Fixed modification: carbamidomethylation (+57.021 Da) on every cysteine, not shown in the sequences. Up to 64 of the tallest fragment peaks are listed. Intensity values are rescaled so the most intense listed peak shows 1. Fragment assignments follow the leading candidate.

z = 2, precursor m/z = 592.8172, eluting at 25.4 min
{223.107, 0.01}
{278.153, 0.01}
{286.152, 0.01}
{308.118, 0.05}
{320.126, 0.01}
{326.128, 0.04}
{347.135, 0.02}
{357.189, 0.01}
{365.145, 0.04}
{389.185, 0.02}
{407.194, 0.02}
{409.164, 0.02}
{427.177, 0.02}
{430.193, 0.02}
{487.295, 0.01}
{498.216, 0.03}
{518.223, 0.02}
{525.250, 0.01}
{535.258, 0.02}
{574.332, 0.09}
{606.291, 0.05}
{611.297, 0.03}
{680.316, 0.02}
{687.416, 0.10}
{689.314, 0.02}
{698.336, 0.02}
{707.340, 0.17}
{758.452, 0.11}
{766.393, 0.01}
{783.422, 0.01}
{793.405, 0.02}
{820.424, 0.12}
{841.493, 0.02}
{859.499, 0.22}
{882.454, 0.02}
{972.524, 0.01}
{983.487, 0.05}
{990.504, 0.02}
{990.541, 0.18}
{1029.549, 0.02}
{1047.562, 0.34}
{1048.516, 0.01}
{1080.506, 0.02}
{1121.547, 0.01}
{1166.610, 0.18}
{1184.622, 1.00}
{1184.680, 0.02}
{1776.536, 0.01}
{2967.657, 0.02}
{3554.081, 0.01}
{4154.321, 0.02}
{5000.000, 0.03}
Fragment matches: 487.30 y4, 574.33 y5 +S, 687.42 y6 +L, 758.45 y7 +A, 859.50 y8 +T, 990.54 y9 +M, 1047.56 y10 +G, 326.13 b3 +HGM, 427.18 b4 +T, 498.22 b5 +A, 611.30 b6 +L, 698.34 b7 +S, 882.45 b9 +IA, 286.15 y2-NH3, 357.19 y3-NH3, 841.49 y8-H2O, 972.52 y9-H2O, 1029.55 y10-H2O, 308.12 b3-H2O, 409.16 b4-H2O, 680.32 b7-H2O, 793.41 b8-H2O, 1184.62 prec
Possible identities:
1) HGMTALSIAQR (confidence 99%)
Calculated mass: 1183.6132 Da; Mass error: +5.6 ppm; Share of listed intensity explained: 71%; Bonds covered: 8 of 10; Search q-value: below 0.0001; Order taken from the database: I8-A9, Q10-R11

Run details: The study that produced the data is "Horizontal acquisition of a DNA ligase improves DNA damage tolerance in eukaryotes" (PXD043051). The sample was obtained from Adineta vaga. Conditions of this sample: material: whole animal soluble protein extract. Protease for the digest: trypsin. The mass spectrometer was timsTOF Pro.